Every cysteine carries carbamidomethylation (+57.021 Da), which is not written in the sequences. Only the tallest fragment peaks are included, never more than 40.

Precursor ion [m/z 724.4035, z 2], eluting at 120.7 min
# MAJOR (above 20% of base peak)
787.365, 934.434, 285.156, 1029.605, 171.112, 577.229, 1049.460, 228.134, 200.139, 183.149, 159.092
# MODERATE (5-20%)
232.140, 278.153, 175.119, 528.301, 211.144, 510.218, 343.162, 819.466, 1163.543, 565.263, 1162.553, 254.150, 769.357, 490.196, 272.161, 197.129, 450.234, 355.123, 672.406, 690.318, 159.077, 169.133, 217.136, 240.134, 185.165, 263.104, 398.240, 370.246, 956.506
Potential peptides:
* VATM(ox)PLFLVIDGR 99%
Modifications: oxidation on M4; Calculated monoisotopic mass: 1446.7905 Da; Error: +1.4 ppm; Cleavages seen: 7 of 12; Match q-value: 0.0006; Measured neutral mass: 1446.792 Da
Peaks accounted for:
171.11,b2
175.12,y1
232.14,y2
254.15,b3-H2O
272.16,b3
672.41,y6
819.47,y7
1029.61,y9

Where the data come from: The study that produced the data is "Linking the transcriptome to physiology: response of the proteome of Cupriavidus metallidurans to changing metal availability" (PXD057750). The sample was prepared from Cupriavidus metallidurans CH34. Sample details: medium: Tris-buffered mineral salt medium with sodium gluconate. Cleaved with trypsin. Fragmentation by HCD; spectra measured on Orbitrap Exploris 480.